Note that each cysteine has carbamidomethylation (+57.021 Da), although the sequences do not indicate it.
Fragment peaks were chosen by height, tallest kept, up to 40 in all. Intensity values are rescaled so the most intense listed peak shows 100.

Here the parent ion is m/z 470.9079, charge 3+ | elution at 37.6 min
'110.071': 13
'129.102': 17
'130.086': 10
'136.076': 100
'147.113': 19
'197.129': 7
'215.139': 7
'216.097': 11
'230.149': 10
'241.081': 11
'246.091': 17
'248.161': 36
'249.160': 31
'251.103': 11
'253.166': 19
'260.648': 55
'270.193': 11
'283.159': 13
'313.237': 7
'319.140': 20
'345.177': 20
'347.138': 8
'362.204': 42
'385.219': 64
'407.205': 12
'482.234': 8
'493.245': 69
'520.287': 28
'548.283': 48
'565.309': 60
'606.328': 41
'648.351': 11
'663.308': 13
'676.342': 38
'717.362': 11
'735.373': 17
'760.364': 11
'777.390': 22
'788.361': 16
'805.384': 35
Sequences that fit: {"LRDYQELMNTK": "near certain, 99%"}
Modified residues: none; Formula: C60H99N17O20S; Calculated mass: 1409.6973 Da; Matched intensity: 72%; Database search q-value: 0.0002; Organism: Homo sapiens; Cleavage: one end was not made by the enzyme; Residues the ladder does not order: L1-R2
Ion assignments: 147.113 is y1, 248.161 is y2, 362.204 is y3, 493.245 is y4, 606.328 is y5, 735.373 is y6, 270.193 is b2, 385.219 is b3, 548.283 is b4, 676.342 is b5, 805.384 is b6, 129.102 is y1-H2O, 130.086 is y1-NH3, 230.149 is y2-H2O, 345.177 is y3-NH3, 717.362 is y6-H2O, 253.166 is b2-NH3, 788.361 is b6-NH3, 520.287 is a4, 648.351 is a5, 777.390 is a6, 216.097 is int. NT, 246.091 is int. MN, 347.138 is int. MNT, 136.076 is immonium Y

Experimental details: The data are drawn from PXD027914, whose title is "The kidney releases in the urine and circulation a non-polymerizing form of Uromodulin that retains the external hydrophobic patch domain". Taxonomy: Homo sapiens. Digestion protease: trypsin. The spectra were recorded with HCD fragmentation.